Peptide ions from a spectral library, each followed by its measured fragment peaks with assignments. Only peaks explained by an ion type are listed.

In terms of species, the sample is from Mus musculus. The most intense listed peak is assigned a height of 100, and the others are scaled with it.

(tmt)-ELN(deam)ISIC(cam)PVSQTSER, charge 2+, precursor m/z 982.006
    133.044   13 (imm. C(cam))
    158.093   7 (y1-NH3+)
    169.134   9 (internal PV-CO)
    175.120   36 (y1+)
    197.129   6 (internal PV)
    216.099   6 (internal SQ)
    230.171   60 (cleaved tag)
    284.161   6 (internal PVS)
    331.219   39 (a1+)
    357.160   16 (internal C(cam)PV)
    359.214   65 (b1+)
    391.195   6 (y3+)
    444.303   7 (a2+)
    472.298   15 (b2+)
    492.242   6 (y4+)
    587.325   100 (b3+)
    700.410   20 (b4+)
    707.334   7 (y6+)
    769.432   17 (b5-H2O+)
    787.442   35 (b5+)
    882.516   7 (b6-H2O+)
    886.428   6 (y8-NH3+)
    900.526   9 (b6+)
    903.455   18 (y8+)
    1060.557   10 (b7+)
    1063.487   11 (y9+)
    1263.603   14 (y11+)
    1376.688   19 (y12+)
Probability correct: 99%

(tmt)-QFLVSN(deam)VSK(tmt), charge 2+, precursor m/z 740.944
    120.081   9 (imm. F)
    230.171   100 (cleaved tag)
    261.160   5 (internal FL)
    330.235   28 (a1+)
    358.230   64 (b1+)
    376.277   26 (y1+)
    463.309   26 (y2+)
    477.304   16 (a2+)
    505.299   52 (b2+)
    562.378   30 (y3+)
    590.388   12 (a3+)
    618.383   45 (b3+)
    677.406   9 (y4+)
    689.457   4 (a4+)
    717.452   19 (b4+)
    764.438   28 (y5+)
    804.485   5 (b5+)
    863.507   17 (y6+)
    919.512   32 (b6+)
    976.592   10 (y7+)
    1018.581   6 (b7+)
    1123.662   10 (y8+)
Probability correct: 99%

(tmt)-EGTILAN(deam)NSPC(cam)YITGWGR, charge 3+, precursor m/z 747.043
    136.076   14 (imm. Y)
    159.092   18 (imm. W)
    175.120   13 (y1+)
    202.083   7 (internal NS)
    215.115   6 (y2-NH3+)
    230.078   6 (internal N(deam)N)
    230.097   17 (internal PC(cam)-CO)
    230.171   16 (cleaved tag)
    232.141   14 (y2+)
    258.091   29 (internal PC(cam))
    359.214   12 (b1+)
    416.235   9 (b2+)
    421.155   18 (internal PC(cam)Y)
    475.242   19 (y4+)
    489.288   15 (a3+)
    499.273   10 (b3-H2O+)
    517.283   75 (b3+)
    576.291   36 (y5+)
    602.373   26 (a4+)
    612.357   10 (b4-H2O+)
    630.368   100 (b4+)
    689.375   26 (y6+)
    715.458   7 (a5+)
    743.453   55 (b5+)
    814.490   18 (b6+)
    852.439   30 (y7+)
    929.517   39 (b7+)
    1012.470   23 (y8+)
    1043.560   11 (b8+)
    1109.523   39 (y9+)
Probability correct: 90%
Alternative assignments: (tmt)-EGTILANN(deam)SPC(cam)YITGWGR (confidence 10%)